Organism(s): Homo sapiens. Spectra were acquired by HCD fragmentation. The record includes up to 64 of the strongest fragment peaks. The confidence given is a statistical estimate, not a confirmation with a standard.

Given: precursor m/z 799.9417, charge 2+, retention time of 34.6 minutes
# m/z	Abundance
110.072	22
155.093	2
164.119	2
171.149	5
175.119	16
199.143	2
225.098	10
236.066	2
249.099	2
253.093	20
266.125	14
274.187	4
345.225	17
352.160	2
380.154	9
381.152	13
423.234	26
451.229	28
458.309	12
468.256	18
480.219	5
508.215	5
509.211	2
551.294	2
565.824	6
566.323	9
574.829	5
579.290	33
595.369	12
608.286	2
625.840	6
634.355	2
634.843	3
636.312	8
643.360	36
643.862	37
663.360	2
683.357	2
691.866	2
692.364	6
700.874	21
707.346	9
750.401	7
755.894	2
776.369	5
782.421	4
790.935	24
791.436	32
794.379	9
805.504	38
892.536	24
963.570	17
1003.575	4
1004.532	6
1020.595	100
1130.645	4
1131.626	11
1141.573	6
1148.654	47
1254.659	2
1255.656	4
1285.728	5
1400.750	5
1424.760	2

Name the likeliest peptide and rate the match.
{"VVDHQGASPLHLAVR": 0.99}

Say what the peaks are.
110.072 is Imm-H; 171.149 is a2; 175.119 is y1; 199.143 is b2; 225.098 is int. DH-CO; 253.093 is int. DH; 266.125 is int. HQ; 274.187 is y2; 345.225 is y3; 352.160 is int. VDH; 381.152 is int. DHQ; 423.234 is a4; 451.229 is b4; 458.309 is y4; 480.219 is int. VDHQ; 551.294 is a5; 565.824 is y11-H2O++; 566.323 is y11-NH3++; 574.829 is y11++; 579.290 is b5; 595.369 is y5; 634.355 is y12-H2O++; 634.843 is y12-NH3++; 636.312 is b6; 643.360 is y12++; 643.862 is y12++ isotope; 663.360 is b13++; 691.866 is y13-H2O++; 692.364 is y13-NH3++; 700.874 is y13++; 707.346 is b7; 750.401 is y14++; 776.369 is b8-H2O; 790.935 is precursor-H2O++; 791.436 is precursor-NH3++; 794.379 is b8; 805.504 is y7; 892.536 is y8; 963.570 is y9; 1003.575 is y10-NH3; 1020.595 is y10; 1130.645 is y11-H2O; 1131.626 is y11-NH3; 1141.573 is b11; 1148.654 is y11; 1254.659 is b12; 1400.750 is y13; 1424.760 is b14

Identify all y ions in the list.
y1, y2, y3, y4, y5, y7, y8, y9, y10, y11, y12, y13 and y14.

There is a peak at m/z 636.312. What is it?
mz=636.312; ion=b6; description=the first 6 residues (VVDHQG), charge 1+

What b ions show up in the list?
b2, b4, b5, b6, b7, b8, b11, b12, b13 and b14.